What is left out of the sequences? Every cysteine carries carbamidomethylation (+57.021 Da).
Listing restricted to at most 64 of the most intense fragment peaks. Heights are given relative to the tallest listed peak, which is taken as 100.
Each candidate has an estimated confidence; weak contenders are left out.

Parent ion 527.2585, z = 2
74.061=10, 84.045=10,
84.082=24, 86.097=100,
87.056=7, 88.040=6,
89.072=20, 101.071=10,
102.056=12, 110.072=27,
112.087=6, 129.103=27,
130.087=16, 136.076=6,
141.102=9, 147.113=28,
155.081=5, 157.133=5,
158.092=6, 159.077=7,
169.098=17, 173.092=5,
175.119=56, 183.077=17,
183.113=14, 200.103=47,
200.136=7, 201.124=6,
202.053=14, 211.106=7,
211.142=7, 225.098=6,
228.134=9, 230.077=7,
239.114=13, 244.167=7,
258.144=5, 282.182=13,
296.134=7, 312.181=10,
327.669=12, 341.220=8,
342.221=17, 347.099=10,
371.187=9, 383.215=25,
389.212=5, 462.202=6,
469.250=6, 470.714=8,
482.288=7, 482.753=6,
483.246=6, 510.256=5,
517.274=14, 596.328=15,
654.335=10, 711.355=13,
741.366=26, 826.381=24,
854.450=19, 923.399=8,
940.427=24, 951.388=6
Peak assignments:
y_1 +R	175.119
y_2 +H	312.181
y_3 +A	383.215
y_4 +V	482.288
y_5 +N	596.328
y_6 +D	711.355
y_7 +D	826.381
y_8 +N	940.427
y_8²⁺	470.714
b_2 +IN	228.134
y_1-NH3	158.092
y_8-NH3	923.399
y_8-NH3²⁺	462.202
b_2-NH3	211.106
a_2	200.136
Imm-L/I	86.097
Imm-N	87.056
Imm-D	88.040
Imm-H	110.072
Imm-R-NH3	112.087
Top hit: INDDNVAHR, very high
Chemical formula: C42H68N16O16 | Monoisotopic mass: 1052.4999 Da | Precursor mass error: +2.4 ppm | Bonds covered: 8 of 8 | Protein match: Alpha-mannosidase (aman-2, Q2PJ74) | Neutral mass: 1052.502 Da | Residues the ladder does not order: none
Probably mixed in: AQLSHQVDR (2+), giving b_2 200.103, y_3 389.212, y_4 517.274, y_5 654.335, y_6 741.366, y_7 854.450

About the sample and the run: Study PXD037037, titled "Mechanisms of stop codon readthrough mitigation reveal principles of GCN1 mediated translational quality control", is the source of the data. The study covers Caenorhabditis elegans and Homo sapiens. Enzyme: trypsin. Setup: Q Exactive HF, HCD.